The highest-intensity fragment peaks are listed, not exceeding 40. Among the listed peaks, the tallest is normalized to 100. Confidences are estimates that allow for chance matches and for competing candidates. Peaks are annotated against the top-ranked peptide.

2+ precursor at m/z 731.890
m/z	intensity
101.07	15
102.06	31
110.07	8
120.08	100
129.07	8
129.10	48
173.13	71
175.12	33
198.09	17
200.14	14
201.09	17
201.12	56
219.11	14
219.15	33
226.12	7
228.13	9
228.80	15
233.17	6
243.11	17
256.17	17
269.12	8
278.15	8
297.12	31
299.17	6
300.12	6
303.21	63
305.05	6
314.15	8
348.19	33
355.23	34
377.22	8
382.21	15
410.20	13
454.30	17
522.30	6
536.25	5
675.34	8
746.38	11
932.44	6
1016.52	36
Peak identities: y4 (536.25); y9 (1016.52); b2 +TV (201.12); b3 +F (348.19); y1-H2O (129.10); a2 (173.13); internal GNLP (382.21); imm(F) (120.08)
Proposed peptides:
  TVFVGNLPVTC[+71.0371]NK 35%

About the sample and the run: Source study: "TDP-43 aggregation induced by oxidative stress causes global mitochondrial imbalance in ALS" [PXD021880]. The origin of the sample is Mus musculus. Proteins were proteolysed with trypsin. Instrument for these spectra: Q Exactive HF. Processing: isotope clusters collapsed and converted to charge 1; other peaks left as measured.